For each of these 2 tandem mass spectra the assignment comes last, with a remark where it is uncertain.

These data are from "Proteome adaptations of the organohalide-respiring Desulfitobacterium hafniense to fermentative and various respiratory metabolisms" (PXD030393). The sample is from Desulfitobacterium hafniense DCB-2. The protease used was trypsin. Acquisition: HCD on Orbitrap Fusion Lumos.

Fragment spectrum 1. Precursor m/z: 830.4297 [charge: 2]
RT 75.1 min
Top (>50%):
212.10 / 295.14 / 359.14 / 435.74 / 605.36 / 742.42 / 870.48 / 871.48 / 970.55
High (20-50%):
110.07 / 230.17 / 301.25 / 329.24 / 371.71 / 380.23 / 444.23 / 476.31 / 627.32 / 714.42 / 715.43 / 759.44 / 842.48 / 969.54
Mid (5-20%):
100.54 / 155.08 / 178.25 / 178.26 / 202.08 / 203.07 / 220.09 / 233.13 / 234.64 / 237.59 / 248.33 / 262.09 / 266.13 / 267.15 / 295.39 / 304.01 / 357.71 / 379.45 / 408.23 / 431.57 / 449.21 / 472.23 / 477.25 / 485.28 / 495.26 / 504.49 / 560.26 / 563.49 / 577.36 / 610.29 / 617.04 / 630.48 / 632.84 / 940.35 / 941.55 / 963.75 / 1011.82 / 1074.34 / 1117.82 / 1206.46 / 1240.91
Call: [+229.1629]-VFEHQVP[+15.9949]GGMISN (uncertain); [+229.1629]-VFEHQVPGGM[+15.9949]ISN (uncertain)
Fragment assignments, assuming the first:
  220.09 y2
  329.24 b1
  476.31 b2
  605.36 b3
  742.42 b4
  870.48 b5
  969.54 b6
  485.28 b6^2+
  202.08 y2-H2O
  203.07 y2-NH3
  301.25 a1
  577.36 a3
  714.42 a4
  842.48 a5
  941.55 a6
  359.14 int. P[+15.9949]GGM
  472.23 int. P[+15.9949]GGMI
  110.07 H immonium
  230.17 cleaved tag
  871.48 b5 13C

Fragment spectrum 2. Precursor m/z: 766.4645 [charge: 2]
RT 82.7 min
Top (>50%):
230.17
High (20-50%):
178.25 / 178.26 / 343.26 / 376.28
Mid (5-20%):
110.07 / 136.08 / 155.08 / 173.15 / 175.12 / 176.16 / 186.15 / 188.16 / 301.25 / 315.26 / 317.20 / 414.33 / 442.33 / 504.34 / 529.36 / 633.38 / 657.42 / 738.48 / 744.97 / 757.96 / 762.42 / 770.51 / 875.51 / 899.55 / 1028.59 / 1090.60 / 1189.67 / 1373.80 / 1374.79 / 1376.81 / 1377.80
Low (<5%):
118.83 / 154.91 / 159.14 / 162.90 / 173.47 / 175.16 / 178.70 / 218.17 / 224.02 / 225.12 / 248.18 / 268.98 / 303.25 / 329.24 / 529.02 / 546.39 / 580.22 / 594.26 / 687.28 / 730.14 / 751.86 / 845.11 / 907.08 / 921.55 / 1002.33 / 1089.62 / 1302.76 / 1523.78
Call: [+229.1629]-LVSQLEEQK[+229.1629] (secure)
Elemental formula: C62[13C]8H120N14[15N]2O21
Monoisotopic mass: 1530.9023 Da
Explained intensity: 52%
Backbone bonds with an ion: 8 of 8
Fragment assignments:
  376.28 y1
  504.34 y2
  633.38 y3
  762.42 y4
  875.51 y5
  1090.60 y7
  1189.67 y8
  343.26 b1
  442.33 b2
  529.36 b3
  657.42 b4
  770.51 b5
  899.55 b6
  1028.59 b7
  315.26 a1
  414.33 a2
  757.96 prec-NH3^2+
  230.17 cleaved tag